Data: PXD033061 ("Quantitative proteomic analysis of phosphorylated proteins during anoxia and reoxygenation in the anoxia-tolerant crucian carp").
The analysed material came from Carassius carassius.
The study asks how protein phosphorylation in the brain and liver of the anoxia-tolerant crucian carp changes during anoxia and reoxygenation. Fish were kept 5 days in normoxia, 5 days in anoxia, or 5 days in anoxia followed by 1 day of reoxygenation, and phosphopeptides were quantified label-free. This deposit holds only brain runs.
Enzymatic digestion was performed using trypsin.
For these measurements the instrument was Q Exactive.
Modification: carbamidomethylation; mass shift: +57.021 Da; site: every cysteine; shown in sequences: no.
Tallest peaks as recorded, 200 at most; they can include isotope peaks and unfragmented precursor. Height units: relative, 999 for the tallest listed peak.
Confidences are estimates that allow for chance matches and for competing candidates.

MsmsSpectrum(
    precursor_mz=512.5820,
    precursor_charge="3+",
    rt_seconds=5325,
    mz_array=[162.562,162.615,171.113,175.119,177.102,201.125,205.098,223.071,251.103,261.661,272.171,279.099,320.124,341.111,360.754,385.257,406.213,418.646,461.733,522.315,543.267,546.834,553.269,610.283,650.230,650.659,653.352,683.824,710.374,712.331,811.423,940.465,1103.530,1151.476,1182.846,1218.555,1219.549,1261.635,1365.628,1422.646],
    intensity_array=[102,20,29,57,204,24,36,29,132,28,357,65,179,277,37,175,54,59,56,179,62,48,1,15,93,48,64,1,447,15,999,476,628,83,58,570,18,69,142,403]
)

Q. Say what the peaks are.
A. 171.11 b2 | 175.12 y1 | 177.10 int(GF-28) | 205.10 int(GF) | 251.10 int(DY-28) | 261.66 y4(2+) | 272.17 y2 | 279.10 int(DY) | 320.12 int(GFD) | 385.26 y3 | 406.21 y7(2+) | 461.73 y8-18(2+) | 522.32 y4 | 543.27 y9-18(2+) | 653.35 y5 | 710.37 y6 | 811.42 y7 | 940.47 y8 | 1103.53 y9 | 1151.48 b10 | 1218.56 y10 | 1219.55 y10 isotope | 1365.63 y11 | 1422.65 y12

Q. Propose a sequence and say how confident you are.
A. IGFDYETGMHLPR, high, 99%

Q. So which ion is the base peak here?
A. The peak at m/z 811.423 comes from y7, that is, the last 7 residues (TGMHLPR), charge 1+.

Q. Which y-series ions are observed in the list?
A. y1, y2, y3, y4, y5, y6, y7, y8, y9, y10, y11 and y12.

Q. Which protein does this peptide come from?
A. Peregrin (brpf1, A0A6P6PZB2, Carassius auratus), residues 780 to 792.